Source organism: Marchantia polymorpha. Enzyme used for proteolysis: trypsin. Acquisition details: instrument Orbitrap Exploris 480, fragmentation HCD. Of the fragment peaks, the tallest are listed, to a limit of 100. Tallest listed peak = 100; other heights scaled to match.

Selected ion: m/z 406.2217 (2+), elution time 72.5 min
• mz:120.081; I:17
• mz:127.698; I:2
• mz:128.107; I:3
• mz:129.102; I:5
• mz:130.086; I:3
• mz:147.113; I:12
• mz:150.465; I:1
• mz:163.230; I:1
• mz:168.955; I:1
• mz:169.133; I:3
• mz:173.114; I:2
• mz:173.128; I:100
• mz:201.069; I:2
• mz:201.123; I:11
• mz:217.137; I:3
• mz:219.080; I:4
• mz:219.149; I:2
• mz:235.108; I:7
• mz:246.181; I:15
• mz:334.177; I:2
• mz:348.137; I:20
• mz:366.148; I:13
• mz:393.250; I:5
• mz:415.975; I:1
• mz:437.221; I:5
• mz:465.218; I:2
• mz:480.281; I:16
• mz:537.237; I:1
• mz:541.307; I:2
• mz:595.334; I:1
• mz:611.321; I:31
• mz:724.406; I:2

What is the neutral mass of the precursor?
810.429 Da, found by subtracting 1.00728 from the m/z and multiplying the difference by 2.

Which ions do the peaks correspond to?
173.128: a2, 611.321: y5, 348.137: int MSF-H2O, 120.081: Imm-F, 480.281: y4, 246.181: y2, 366.148: int MSF, 147.113: y1, 201.123: b2, 235.108: int SF, 129.102: y1-H2O, 393.250: y3, 219.080: int MS, 130.086: y1-NH3, 201.069: int MS-H2O, 465.218: int MSFV, 334.177: int SFV, 724.406: y6

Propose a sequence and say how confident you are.
SLMSFVK (prob. 99%)

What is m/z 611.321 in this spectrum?
The peak at m/z 611.321 is y5: the last 5 residues (MSFVK), charge 1+.

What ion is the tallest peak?
It is a2 at m/z 173.128: the first 2 residues (SL), charge 1+, minus CO.

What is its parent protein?
Glycosyltransferase (Mp_6g15870, A0AAF6BSI2), residues 514 to 520; it is shared, with other genes numbering 4.

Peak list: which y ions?
y1, y2, y3, y4, y5 and y6.